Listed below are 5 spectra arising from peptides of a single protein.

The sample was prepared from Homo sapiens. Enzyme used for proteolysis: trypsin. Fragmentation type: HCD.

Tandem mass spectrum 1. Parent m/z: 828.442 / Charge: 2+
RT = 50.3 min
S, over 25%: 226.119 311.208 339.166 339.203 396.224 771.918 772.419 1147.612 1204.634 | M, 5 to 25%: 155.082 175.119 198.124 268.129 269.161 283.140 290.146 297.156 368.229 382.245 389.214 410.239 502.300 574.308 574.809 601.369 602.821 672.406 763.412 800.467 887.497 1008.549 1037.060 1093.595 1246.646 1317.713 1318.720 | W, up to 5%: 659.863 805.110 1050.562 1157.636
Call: (+42.01)-APGAIGPYSQAVLVDR
Est. probability: 0.99
Other contenders: none
Peaks accounted for: 1204.634 y11; 772.419 y15++ M+1; 226.119 PGA internal; 771.918 y15++; 1147.612 y10; 339.203 PGAI internal; 339.166 b4; 396.224 PGAIG internal; 268.129 b3; 155.082 PG internal; 1318.720 y12 M+1; 502.300 y4; 1317.713 y12; 175.119 y1; 887.497 y8; 290.146 y2; 672.406 y6; 389.214 y3; 800.467 y7; 574.809 y10++ M+1; 574.308 y10++; 601.369 y5; 602.821 y11++; 763.412 y15-NH3++; 1050.562 y9

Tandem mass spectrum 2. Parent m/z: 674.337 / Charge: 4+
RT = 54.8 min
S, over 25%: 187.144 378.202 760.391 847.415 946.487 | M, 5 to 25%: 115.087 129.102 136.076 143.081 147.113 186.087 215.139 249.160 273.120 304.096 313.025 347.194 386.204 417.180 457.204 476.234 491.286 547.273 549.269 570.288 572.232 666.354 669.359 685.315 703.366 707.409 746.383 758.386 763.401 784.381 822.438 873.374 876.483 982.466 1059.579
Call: TIYISGQIGMDPSSGQLVSGGVAEEAK
Est. probability: 0.99
Other contenders: none
Peaks accounted for: 847.415 y9; 187.144 a2; 760.391 y8; 946.487 y10; 378.202 b3; 215.139 b2; 547.273 y5; 758.386 y16++; 763.401 b7; 570.288 PSSGQL internal; 457.204 PSSGQ internal; 703.366 y7; 147.113 y1; 129.102 y1-H2O; 1059.579 y11; 273.120 SGQ internal; 386.204 ISGQ internal; 876.483 b8; 136.076 immonium Y; 491.286 b4; 476.234 y4; 304.096 GMD internal; 347.194 y3; 186.087 GQ internal; 417.180 IGMD internal

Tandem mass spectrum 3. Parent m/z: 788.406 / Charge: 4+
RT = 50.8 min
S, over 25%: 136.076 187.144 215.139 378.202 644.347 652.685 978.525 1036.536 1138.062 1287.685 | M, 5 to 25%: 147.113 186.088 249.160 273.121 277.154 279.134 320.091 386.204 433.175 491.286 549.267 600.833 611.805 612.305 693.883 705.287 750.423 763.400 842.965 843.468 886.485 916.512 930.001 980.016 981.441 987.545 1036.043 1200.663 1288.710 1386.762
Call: TIYISGQIGM(+15.99)DPSSGQLVSGGVAEEAKQALK
Est. probability: 0.99
Other contenders: none
Peaks accounted for: 187.144 a2; 978.525 y20++; 215.139 b2; 378.202 b3; 1036.536 y21++ M+1; 644.347 y13++; 1287.685 y13; 652.685 y20+++; 136.076 immonium Y; 1138.062 y23++; 843.468 y17++ M+1; 1036.043 y21++; 273.121 SGQ internal; 693.883 y14++; 842.965 y17++; 249.160 IY-CO internal; 886.485 y18++; 750.423 y15++; 987.545 y9; 600.833 y12++; 930.001 y19++; 916.512 y8; 1200.663 y12; 386.204 ISGQ internal; 186.088 GQ internal; 320.091 GM(+15.99)D internal; 433.175 IGM(+15.99)D internal; 1386.762 y14; 147.113 y1; 763.400 b7; 277.154 IY internal; 491.286 b4

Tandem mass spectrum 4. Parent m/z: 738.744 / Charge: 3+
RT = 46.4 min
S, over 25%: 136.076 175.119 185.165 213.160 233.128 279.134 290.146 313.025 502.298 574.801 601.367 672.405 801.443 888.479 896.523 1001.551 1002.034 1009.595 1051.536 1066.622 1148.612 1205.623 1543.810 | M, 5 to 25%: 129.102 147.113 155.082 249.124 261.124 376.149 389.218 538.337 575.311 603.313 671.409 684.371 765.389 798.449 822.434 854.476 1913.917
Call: VISTAKAPGAIGPYSQ(+0.98)AVLVDR
Est. probability: 0.99
Other contenders: none
Peaks accounted for: 888.479 y8; 672.405 y6; 185.165 a2; 1205.623 y11; 801.443 y7; 601.367 y5; 574.801 y10++; 213.160 b2; 502.298 y4; 136.076 immonium Y; 896.523 b10; 290.146 y2; 175.119 y1; 1543.810 y15; 1051.536 y9; 1066.622 b12; 233.128 PY-CO internal; 1009.595 b11; 671.409 b7; 155.082 PG internal; 603.313 y11++; 261.124 PY internal; 389.218 y3

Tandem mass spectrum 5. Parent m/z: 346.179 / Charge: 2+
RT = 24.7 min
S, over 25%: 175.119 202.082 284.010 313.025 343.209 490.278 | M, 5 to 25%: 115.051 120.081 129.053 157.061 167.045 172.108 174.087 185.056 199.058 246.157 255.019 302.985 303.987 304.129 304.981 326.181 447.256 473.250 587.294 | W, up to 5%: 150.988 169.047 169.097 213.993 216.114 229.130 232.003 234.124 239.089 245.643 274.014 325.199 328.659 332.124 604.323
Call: SNFPAR
Est. probability: 0.99
Other contenders: none
Peaks accounted for: 343.209 y3; 490.278 y4; 202.082 b2; 175.119 y1; 246.157 y2; 587.294 y5-NH3; 120.081 immonium F; 185.056 b2-NH3; 326.181 y3-NH3; 174.087 a2; 473.250 y4-NH3; 604.323 y5; 245.643 y4++; 325.199 y3-H2O; 229.130 y2-NH3; 169.097 PA internal; 332.124 b3-NH3

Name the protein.
2-iminobutanoate/2-iminopropanoate deaminase (RIDA, P52758).

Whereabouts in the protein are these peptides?
VISTAKAPGAIGPYSQAVLVDR (8-29), APGAIGPYSQAVLVDR (14-29), TIYISGQIGMDPSSGQLVSGGVAEEAK (30-56), TIYISGQIGMDPSSGQLVSGGVAEEAKQALK (30-60), SNFPAR (102-107).

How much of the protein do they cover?
The peptides include 59 of the 137 residues of the protein (43%).